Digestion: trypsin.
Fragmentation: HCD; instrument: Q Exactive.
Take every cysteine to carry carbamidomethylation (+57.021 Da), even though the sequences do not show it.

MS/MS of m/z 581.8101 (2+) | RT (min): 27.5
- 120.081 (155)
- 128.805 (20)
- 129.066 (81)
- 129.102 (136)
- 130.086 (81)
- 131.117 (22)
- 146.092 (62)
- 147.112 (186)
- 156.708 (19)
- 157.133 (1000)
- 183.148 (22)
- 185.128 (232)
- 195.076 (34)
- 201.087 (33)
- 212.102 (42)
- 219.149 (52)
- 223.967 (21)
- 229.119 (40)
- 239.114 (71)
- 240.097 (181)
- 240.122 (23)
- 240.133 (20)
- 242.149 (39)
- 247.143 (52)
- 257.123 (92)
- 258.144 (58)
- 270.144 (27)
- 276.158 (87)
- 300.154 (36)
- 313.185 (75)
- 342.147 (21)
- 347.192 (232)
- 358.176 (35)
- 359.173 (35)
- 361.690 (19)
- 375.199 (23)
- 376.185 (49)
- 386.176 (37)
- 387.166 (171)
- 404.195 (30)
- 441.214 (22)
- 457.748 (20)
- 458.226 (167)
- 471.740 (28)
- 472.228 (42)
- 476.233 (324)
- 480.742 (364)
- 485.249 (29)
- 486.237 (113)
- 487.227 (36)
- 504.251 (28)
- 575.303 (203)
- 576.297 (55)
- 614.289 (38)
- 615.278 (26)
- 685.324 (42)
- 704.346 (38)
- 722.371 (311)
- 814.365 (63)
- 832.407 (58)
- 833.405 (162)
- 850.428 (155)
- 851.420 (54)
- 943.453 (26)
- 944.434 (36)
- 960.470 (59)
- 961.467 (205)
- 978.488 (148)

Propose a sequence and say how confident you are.
AIQQFVEAEK (prob. 99%)

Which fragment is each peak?
imm F at 120.08; y(1)-H2O at 129.10; y(1)-NH3 at 130.09; y(1) at 147.11; a(2) at 157.13; b(2) at 185.13; int. EA at 201.09; int. FV-CO at 219.15; int. VE at 229.12; int. IQ at 242.15; int. FV at 247.14; int. QQ at 257.12; y(2)-H2O at 258.14; y(2) at 276.16; int. VEA at 300.15; b(3) at 313.19; y(3) at 347.19; int. FVE-H2O at 358.18; y(6)(2+) at 361.69; int. QFV at 375.20; int. FVE at 376.19; int. QQF at 404.20; y(4)-H2O at 458.23; y(4) at 476.23; y(8)-H2O(2+) at 480.74; y(5) at 575.30; y(6) at 722.37; y(7)-NH3 at 833.41; y(7) at 850.43; y(8)-H2O at 960.47; y(8)-NH3 at 961.47; y(8) at 978.49

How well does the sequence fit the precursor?
Error +2.3 ppm vs. calculated m/z 581.8088.

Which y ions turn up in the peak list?
y1, y2, y3, y4, y5, y6, y7 and y8.